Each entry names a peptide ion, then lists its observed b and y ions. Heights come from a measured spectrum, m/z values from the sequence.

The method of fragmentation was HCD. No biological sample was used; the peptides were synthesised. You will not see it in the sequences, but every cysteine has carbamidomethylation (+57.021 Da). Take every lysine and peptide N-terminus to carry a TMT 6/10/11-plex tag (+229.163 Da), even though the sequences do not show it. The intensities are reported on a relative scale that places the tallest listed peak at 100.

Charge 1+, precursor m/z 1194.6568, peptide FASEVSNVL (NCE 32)
377.239 31 b1
448.276 30 b2
535.308 26 b3
664.350 100 b4
763.419 66 b5
850.451 41 b6
964.494 69 b7
1063.562 41 b8

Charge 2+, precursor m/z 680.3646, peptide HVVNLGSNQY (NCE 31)
182.081 6 y1
310.140 11 y2
367.229 36 b1
396.750 20 b5^2
424.183 3 y3
425.261 35 b6^2
466.298 52 b2
468.777 13 b7^2
525.798 23 b8^2
565.366 61 b3
589.828 26 b9^2
679.409 100 b4
792.493 68 b5
849.514 56 b6
936.546 33 b7
1050.589 45 b8
1178.648 5 b9

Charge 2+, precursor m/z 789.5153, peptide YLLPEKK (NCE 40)
376.276 50 y1
393.234 90 b1
480.318 21 y4^2
506.318 90 b2
536.860 10 y5^2
619.402 47 b3
733.534 16 y2
845.497 6 b5
862.576 6 y3
959.629 100 y4
1072.713 22 y5
1185.797 16 y6

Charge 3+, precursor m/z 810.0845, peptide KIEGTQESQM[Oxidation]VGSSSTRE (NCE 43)
148.060 4 y1
294.218 38 b1^2
304.162 17 y2
350.760 17 b2^2
405.209 13 y3
415.281 68 b3^2
443.792 32 b4^2
492.241 19 y4
494.316 52 b5^2
558.345 88 b6^2
579.273 28 y5
587.428 44 b1
622.866 100 b7^2
700.512 15 b2
723.327 91 y7
730.411 40 b9^2
803.929 4 b10^2
822.395 51 y8
829.555 18 b3
886.576 12 b4
987.624 13 b5
1115.682 11 b6
1244.725 9 b7
1331.757 5 b8

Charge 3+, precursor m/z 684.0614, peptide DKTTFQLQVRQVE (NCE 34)
148.060 19 y1
247.129 9 y2
345.197 43 b1
351.731 17 b2^2
375.187 3 y3
402.255 24 b3^2
452.779 50 b4^2
526.313 43 b5^2
531.289 12 y4
590.342 100 b6^2
630.357 13 y5
646.884 41 b7^2
710.914 39 b8^2
758.416 14 y6
760.448 12 b9^2
803.503 1 b3
838.498 3 b10^2
853.494 17 y12^2
871.500 16 y7
902.528 4 b11^2
904.550 2 b4
952.062 2 b12^2
999.558 10 y8
1051.619 2 b5
1146.627 9 y9
1179.677 2 b6
1247.674 5 y10
1348.722 3 y11

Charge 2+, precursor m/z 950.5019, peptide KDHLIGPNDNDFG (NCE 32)
223.108 4 y2
561.855 41 b6^2
567.205 2 y5
587.428 20 b1
610.382 5 b7^2
667.403 25 b8^2
681.247 1 y6
702.455 88 b2
724.917 66 b9^2
778.300 16 y7
781.938 23 b10^2
835.322 30 y8
839.452 100 b11^2
912.986 12 b12^2
948.406 7 y9
952.598 65 b4
1061.490 2 y10
1065.682 53 b5
1122.703 17 b6
1198.549 9 y11
1333.799 1 b8
1448.826 1 b9

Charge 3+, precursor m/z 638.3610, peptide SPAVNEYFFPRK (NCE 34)
315.218 18 y3^2
317.202 100 b1
376.276 27 y1
485.292 27 b3
543.819 82 y6^2
584.361 36 b4
629.430 9 y3
698.403 27 b5
714.896 9 y9^2
798.940 91 y11^2
827.446 64 b6
990.509 18 b7

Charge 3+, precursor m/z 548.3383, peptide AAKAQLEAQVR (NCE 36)
175.119 88 y1
274.187 5 y2
301.207 16 b1
365.255 14 b3^2
372.244 10 b2
400.773 16 b4^2
402.246 4 y3
464.803 57 b5^2
473.283 39 y4
521.345 37 b6^2
585.866 100 b7^2
602.326 13 y5
621.385 66 b8^2
636.385 9 y9^2
671.904 41 y10^2
685.414 94 b9^2
715.410 18 y6
734.948 35 b10^2
843.468 9 y7
914.505 19 y8
1170.725 2 b7
1241.762 3 b8

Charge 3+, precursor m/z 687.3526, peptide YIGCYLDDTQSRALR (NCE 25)
175.119 26 y1
301.690 4 y5^2
359.240 5 y3
393.234 6 b1
416.243 100 y7^2
473.757 89 y8^2
506.318 5 b2
602.373 9 y5
723.370 14 b4
777.870 9 y13^2
834.412 10 y14^2
886.433 17 b5
886.927 6 b13^2
943.469 32 b14^2
999.517 4 b6
1114.544 35 b7
1229.571 45 b8

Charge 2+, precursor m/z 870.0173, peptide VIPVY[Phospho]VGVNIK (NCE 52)
329.239 100 b1
376.276 22 y1
442.323 25 b2
489.360 5 y2
539.375 2 b3
603.403 5 y3
638.444 3 b4
759.493 2 y5

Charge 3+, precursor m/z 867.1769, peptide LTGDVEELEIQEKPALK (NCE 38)
343.254 32 b1
376.276 36 y1
444.302 12 b2
489.360 16 y2
501.323 6 b3
507.857 25 y5^2
560.397 7 y3
572.379 9 y6^2
616.350 51 b4
636.408 13 y7^2
657.450 100 y4
692.950 17 y8^2
715.419 17 b5
757.471 6 y9^2
814.013 8 y10^2
844.461 22 b6
878.535 5 y11^2
943.056 4 y12^2
972.041 24 b13^2
973.504 32 b7
992.590 8 y13^2
1014.708 11 y5
1020.567 2 b14^2
1050.104 2 y14^2
1056.085 5 b15^2
1078.614 4 y15^2
1086.588 13 b8
1112.627 4 b16^2
1129.138 8 y16^2
1143.750 7 y6
1215.631 25 b9
1271.809 7 y7
1328.715 9 b10
1384.893 4 y8
1456.773 4 b11
1513.935 2 y9
1585.816 5 b12
1627.019 1 y10

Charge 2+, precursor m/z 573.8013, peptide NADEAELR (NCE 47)
175.119 100 y1
288.203 89 y2
344.213 28 b1
415.250 16 b2
488.283 22 y4
530.277 76 b3
617.325 33 y5
659.320 65 b4
730.357 29 b5
803.389 4 y7
859.399 18 b6